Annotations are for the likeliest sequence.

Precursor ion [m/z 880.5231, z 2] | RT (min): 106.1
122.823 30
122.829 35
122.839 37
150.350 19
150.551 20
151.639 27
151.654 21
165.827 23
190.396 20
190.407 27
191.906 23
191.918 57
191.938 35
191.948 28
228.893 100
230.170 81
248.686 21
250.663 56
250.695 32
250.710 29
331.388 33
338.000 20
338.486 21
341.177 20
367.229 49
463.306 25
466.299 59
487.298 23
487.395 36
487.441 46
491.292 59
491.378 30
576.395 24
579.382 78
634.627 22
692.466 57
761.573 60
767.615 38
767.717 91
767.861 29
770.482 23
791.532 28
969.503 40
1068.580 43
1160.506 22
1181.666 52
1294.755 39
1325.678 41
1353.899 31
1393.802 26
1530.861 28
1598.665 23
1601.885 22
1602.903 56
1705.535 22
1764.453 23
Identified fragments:
intact tag: 230.170
b1: 367.229
y2: 463.306
b2: 466.299
y3: 576.395
b3: 579.382
b4: 692.466
b5: 791.532
y6: 969.503
y7: 1068.580
y8: 1181.666
y9: 1294.755
y10: 1393.802
Candidate peptides:
1. (tmt)-HVLIVYDDLSK(tmt) [firm, 99%]
Modified residues: a TMT 6/10/11-plex tag on the N-terminus and a TMT 6/10/11-plex tag on K11; Elemental formula: C76[13C]8H136N16[15N]2O22; Explained intensity: 29%; Bonds covered: 7 of 10; Source protein: ATP synthase subunit alpha (atpA, A0AAP8J1P8); Protein positions: 255-265; Organism: Lacticaseibacillus rhamnosus; Stretches of unproven order: Y6-D8, S10-K11

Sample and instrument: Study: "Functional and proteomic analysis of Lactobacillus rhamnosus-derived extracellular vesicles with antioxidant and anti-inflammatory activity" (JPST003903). The sample was prepared from Lacticaseibacillus rhamnosus. Conditions of this sample: strain: BS-Pro-8 (KCTC 15876BP); material: bacterial vesicles (extracellular vesicles and cell-derived vesicles, pooled); method: TMT 6-plex, nano-LC C18, Orbitrap Exploris 480; tmt channels: extracellular vesicles and cell-derived vesicles. For digestion, trypsin was used. Fragmentation: HCD.